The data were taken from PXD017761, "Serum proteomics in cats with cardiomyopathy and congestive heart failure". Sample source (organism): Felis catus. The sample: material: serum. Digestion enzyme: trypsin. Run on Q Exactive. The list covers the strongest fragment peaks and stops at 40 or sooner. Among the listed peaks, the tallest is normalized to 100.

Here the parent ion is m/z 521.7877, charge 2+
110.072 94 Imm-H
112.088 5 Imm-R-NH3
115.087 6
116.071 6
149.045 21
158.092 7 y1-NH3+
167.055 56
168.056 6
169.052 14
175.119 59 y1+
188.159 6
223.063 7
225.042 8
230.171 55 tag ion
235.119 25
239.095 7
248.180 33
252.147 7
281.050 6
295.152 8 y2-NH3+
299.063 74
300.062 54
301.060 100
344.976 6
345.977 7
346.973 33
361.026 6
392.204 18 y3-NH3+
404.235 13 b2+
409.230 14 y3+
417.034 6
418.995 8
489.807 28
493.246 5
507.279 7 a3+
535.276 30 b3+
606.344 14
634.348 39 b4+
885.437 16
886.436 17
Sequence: [TMT6plex]-SSMVPHR, fairly confident, 90%
Mods: a TMT 6/10/11-plex tag on the N-terminus
Elemental formula: C41[13C]4H76N13[15N]O12S
Precursor error: +1.5 ppm
Intensity explained: 38%
Bond coverage: 4 of 6
Organism: Felis catus
Precursor neutral mass: 1041.561 Da
Cleavage: one end was not made by the enzyme